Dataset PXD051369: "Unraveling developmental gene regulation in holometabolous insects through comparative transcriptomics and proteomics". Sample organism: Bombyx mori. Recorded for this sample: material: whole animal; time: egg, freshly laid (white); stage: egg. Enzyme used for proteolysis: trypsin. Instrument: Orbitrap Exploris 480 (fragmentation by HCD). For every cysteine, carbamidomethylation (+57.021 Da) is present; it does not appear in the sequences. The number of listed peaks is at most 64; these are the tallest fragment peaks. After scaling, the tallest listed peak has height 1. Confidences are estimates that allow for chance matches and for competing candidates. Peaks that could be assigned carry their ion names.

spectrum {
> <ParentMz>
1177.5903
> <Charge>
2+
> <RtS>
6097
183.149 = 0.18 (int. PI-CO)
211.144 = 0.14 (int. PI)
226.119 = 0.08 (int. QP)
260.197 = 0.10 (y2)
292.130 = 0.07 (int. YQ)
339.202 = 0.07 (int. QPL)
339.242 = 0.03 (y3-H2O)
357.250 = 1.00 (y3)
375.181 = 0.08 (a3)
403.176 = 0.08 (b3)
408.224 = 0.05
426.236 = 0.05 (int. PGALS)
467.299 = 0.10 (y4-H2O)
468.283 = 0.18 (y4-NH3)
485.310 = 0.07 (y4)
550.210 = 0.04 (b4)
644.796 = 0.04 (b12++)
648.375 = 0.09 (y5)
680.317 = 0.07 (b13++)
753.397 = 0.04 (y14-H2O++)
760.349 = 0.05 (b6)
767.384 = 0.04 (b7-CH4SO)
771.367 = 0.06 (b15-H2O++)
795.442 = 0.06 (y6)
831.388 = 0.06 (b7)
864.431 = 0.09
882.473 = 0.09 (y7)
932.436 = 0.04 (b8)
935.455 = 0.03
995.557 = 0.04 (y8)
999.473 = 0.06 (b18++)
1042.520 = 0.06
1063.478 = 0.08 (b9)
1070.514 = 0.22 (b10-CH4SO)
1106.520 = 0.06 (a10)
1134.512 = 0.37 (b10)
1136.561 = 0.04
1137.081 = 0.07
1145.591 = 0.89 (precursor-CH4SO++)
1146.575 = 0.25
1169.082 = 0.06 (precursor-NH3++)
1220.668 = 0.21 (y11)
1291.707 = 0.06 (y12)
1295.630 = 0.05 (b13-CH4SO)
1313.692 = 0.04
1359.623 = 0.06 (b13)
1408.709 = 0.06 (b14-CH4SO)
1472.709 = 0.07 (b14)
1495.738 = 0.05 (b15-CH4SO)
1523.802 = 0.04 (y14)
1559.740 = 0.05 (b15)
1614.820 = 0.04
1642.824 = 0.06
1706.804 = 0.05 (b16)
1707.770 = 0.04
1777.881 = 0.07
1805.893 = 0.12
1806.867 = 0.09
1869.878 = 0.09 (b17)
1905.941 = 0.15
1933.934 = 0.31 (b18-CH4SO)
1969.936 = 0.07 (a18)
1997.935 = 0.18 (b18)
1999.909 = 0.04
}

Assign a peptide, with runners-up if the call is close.
MRDM(+15.99)PIATMAPGALSFYQPLK
Match probability: 85%
Other possibilities: M(+15.99)RDMPIATMAPGALSFYQPLK, 10%

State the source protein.
Vitellogenin (VG, Q27309), residues 1413 to 1433; it is shared, with other genes numbering 1.